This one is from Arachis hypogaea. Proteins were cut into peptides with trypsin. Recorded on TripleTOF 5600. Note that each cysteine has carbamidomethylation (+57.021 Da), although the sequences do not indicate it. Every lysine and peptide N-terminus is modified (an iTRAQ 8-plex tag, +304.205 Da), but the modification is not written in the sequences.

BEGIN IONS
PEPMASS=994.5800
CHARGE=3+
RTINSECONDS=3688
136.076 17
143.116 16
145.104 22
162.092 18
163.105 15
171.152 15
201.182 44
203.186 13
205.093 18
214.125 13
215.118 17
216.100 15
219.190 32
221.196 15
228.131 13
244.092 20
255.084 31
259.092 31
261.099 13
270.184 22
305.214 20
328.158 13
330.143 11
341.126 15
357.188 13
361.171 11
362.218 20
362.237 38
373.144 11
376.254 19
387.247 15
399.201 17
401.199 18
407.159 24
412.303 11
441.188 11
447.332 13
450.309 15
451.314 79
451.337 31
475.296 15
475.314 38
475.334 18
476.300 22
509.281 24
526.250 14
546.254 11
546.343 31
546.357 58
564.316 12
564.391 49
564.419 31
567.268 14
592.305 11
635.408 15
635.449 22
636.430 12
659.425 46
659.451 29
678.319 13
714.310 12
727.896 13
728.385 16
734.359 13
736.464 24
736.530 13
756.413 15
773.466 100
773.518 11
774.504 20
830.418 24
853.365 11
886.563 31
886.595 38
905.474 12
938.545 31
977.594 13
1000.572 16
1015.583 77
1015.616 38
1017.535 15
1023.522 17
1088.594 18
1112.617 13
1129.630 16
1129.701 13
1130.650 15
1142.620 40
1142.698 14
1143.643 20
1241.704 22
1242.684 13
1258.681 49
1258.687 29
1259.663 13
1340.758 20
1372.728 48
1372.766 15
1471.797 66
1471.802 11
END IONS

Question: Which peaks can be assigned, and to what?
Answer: 451.314 [y1], 564.391 [y2], 635.449 [y3], 938.545 [y6], 1142.620 [y8], 1241.704 [y9], 1340.758 [y10], 362.237 [b1], 475.314 [b2], 546.357 [b3], 659.451 [b4], 886.563 [b6], 1015.616 [b7], 1129.630 [b8], 1258.687 [b9], 1372.728 [b10], 1471.802 [b11], 1112.617 [b8-NH3], 447.332 [a2], 401.199 [int DTAI], 305.214 [intact tag]

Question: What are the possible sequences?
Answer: GIALNLENENVGIVVFGSDTAIK
Confidence: 99%

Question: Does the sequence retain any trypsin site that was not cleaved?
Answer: No site was missed.

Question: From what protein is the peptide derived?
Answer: ATP synthase subunit alpha (atp1, A0A8F2YUP9), residues 63 to 85 (shared; other genes: 1).